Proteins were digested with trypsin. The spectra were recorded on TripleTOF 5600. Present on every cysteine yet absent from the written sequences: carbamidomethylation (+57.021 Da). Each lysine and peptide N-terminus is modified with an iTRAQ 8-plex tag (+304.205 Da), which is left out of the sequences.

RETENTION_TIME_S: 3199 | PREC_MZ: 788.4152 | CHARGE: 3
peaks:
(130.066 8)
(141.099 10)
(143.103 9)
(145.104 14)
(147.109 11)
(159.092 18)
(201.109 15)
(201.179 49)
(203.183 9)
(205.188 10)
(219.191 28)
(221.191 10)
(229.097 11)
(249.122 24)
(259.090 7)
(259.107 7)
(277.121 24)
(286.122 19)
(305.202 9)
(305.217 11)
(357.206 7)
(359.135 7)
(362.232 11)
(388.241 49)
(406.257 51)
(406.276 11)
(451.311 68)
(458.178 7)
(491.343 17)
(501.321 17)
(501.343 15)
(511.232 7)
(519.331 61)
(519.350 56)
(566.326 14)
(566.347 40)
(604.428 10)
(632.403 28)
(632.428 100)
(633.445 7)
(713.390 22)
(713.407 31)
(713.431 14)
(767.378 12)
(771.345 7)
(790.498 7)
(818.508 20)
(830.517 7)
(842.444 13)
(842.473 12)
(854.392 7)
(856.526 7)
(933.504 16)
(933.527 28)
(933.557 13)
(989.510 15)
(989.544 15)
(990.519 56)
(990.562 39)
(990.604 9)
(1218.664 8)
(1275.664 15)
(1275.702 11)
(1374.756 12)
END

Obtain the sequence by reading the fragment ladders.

Taking the precursor at m/z 788.4152 with its charge of 3+, we get a neutral mass of 2362.224 Da.

Stepping through the y ions from the C-terminus, beginning from water plus a proton (19.018):
y1 451.311: +432.293 = K(+304.21)
y2 566.347: +115.036 = D
y3 713.407: +147.060 = F
y4 842.444: +129.037 = E
y5 989.510: +147.066 = F
Whole peptide (MH+) minus the last y ion: 1373.72 = a gap of unknown composition

The b series goes from the N-terminus, and its starting value is a proton (1.007):
b1 406.257: +405.250 = T with the terminal +304.21
b2 519.350: +113.093 = L/I
b3 632.428: +113.078 = L/I
b4 818.508: +186.080 = W
b5 933.527: +115.019 = maybe D
b6 990.562: +57.035 = G
b8 1218.664: +228.102 = tentatively D + L/I, or E + V, or M + P, or N + N, order unknown
b(n) 1374.756: +156.092 = tentatively R, or G + V, order unknown

The steps fix TLLW[115.019 Da]G[228.102 Da][156.092 Da]FEFDK, where a mass stands for residues that they leave open. L stands for leucine or isoleucine, which have the same mass.

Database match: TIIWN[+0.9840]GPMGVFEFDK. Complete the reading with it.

N[+0.9840] weighs 115.027, for the gap of 115.019.
PM weighs 228.093, for the gap of 228.102.
GV weighs 156.090, for the gap of 156.092.
Its calculated mass is 2362.249 Da, and the precursor gives 2362.224.

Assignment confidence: 0.99
Matched peaks:
632.428,b3
451.311,y1
519.350,b2
406.257,b1
566.347,y2
990.562,b6
713.407,y3
933.527,b5
818.508,b4
286.122,internal GPM
159.092,immonium W
491.343,a2
501.343,b2-H2O
989.510,y5
1275.664,b9
842.444,y4
1374.756,b10
604.428,a3
1218.664,b8
359.135,internal WN[+0.9840]G
357.206,y3 2+